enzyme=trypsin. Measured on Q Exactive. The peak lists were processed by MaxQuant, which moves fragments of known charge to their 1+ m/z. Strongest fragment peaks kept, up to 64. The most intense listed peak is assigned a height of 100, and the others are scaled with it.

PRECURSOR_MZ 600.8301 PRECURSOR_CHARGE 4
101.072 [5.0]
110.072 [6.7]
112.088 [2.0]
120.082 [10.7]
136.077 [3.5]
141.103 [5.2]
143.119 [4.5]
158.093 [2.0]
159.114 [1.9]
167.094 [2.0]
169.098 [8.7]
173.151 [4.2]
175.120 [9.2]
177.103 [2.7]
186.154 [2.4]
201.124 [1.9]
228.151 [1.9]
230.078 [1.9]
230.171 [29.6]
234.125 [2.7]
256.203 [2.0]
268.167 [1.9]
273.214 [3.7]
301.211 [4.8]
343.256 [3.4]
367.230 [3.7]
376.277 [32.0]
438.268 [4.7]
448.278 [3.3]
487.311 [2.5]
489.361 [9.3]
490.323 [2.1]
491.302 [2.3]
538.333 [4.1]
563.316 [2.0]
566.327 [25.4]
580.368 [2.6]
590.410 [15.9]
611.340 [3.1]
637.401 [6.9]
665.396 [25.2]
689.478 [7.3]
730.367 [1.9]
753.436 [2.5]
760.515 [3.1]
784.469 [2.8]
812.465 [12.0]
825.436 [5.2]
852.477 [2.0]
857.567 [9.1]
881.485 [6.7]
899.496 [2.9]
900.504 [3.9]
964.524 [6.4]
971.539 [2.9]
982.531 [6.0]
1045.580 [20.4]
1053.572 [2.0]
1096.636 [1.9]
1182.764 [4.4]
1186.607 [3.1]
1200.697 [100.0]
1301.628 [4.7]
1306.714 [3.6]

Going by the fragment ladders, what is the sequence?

The precursor is at m/z 600.8301, its charge is 4+, and its neutral mass is 2399.291 Da.

With water plus a proton (19.018) as the starting point, the y ladder from the C-terminus reads:
y1 376.277: +357.259 = K(+229.16)
y2 489.361: +113.084 = L/I
y3 590.410: +101.049 = T
y4 689.478: +99.068 = V
y5 760.515: +71.037 = A
y6 857.567: +97.052 = P
Step from the final y ion to the whole peptide (MH+): 1542.73 = a gap of unknown composition

b ladder from the N-terminus, baseline proton = 1.007:
b1 367.230: +366.223 = H with the terminal +229.16
b2 438.268: +71.038 = A
b3 566.327: +128.059 = Q
b4 665.396: +99.069 = V
b5 812.465: +147.069 = F
b6 899.496: +87.031 = S
b(n) 1186.607: +287.111 = a gap, perhaps T + W
b(n) 1301.628: +115.021 = D

Between the cleavages of b 1301.628 and y 857.567, by the precursor mass: 242.11 = a gap, perhaps E + L/I, or N + Q

From these steps alone: [TMT6plex]-HAQVFS(287.111 Da)D(242.11 Da)PAVTLK[TMT6plex]. Mass does not tell L from I, so L stands for either.

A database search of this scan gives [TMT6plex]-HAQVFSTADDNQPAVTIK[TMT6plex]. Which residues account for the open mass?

287.111 Da is TAD, whose residues add up to 287.112.
242.11 Da is NQ, whose residues add up to 242.102.
Total: 2399.285 Da calculated, 2399.291 Da from the precursor.

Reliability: 99%
Identified fragments: imm. Q at 101.072 | imm. H at 110.072 | imm. F at 120.082 | int(PA-CO) at 141.103 | int(PA) at 169.098 | int(VT) at 201.124 | int(DN) at 230.078 | whole tag at 230.171 | int(PAV) at 268.167 | b1 at 367.230 | y1 at 376.277 | b2 at 438.268 | y2 at 489.361 | a3 at 538.333 | b3 at 566.327 | y3 at 590.410 | a4 at 637.401 | b4 at 665.396 | y4 at 689.478 | y5 at 760.515 | a5 at 784.469 | b5 at 812.465 | y6 at 857.567 | b6-H2O at 881.485 | b6 at 899.496 | b7-H2O at 982.531 | b8-H2O at 1053.572 | b9 at 1186.607 | b10 at 1301.628